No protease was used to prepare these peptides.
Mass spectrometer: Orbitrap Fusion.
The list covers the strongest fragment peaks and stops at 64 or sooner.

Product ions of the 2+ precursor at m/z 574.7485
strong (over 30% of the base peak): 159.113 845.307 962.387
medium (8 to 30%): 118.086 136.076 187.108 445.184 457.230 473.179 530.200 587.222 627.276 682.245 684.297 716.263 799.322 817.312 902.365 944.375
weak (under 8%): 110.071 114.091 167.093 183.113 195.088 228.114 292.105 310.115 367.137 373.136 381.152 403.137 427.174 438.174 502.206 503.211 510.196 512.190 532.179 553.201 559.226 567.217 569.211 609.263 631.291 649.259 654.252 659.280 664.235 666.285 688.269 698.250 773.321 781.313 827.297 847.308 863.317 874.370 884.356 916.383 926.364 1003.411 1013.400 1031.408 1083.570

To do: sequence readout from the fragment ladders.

The neutral mass of the precursor (m/z 574.7485, 2+) is 1147.482 Da.

With water plus a proton (19.018) as the starting point, the y ladder from the C-terminus reads:
y1 118.086: +99.068 = V
y? 627.276: +509.190 = a stretch that the mass alone does not identify
y? 684.297: +57.021 = G
y? 799.322: +115.025 = D
y? 962.387: +163.065 = Y
From the last y ion up to MH+: 186.10 = a gap that could be S + V

With a proton (1.007) as the starting point, the b ladder from the N-terminus reads:
b2 187.108: +186.101 = a gap that could be S + V
b? 659.280: +472.172 = a stretch that the mass alone does not identify
b? 773.321: +114.041 = tentatively N, or G + G
b? 902.365: +129.044 = E
b? 1031.408: +129.043 = E
Step from the final b ion to the whole peptide (MH+ - H2O): 99.07 = V

Across the two ladders, b 659.280 to the complement of y 627.276: 137.06 = H

The steps fix <gap 186.101>YDGH<gap 114.041>EEV, where a mass stands for residues that they leave open.

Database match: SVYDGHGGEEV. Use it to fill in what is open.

186.101: SV, 186.100 by calculation
114.041: GG, 114.043 by calculation
Calculated mass 1147.478 Da; observed 1147.482 Da.

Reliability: 99%
Peak annotations: 110.071 Imm-H | 118.086 y1 | 136.076 Imm-Y | 159.113 a2 | 167.093 internal-GH-CO | 187.108 b2 | 195.088 internal-GH | 310.115 internal-DGH | 367.137 internal-DGHG | 373.136 internal-GGEE | 381.152 internal-HGGE | 473.179 internal-YDGH | 609.263 y6-H2O | 627.276 y6 | 659.280 b6 | 666.285 y7-H2O | 684.297 y7 | 773.321 b8 | 781.313 y8-H2O | 799.322 y8 | 874.370 a9 | 884.356 b9-H2O | 902.365 b9 | 944.375 y9-H2O | 962.387 y9 | 1003.411 a10 | 1013.400 b10-H2O | 1031.408 b10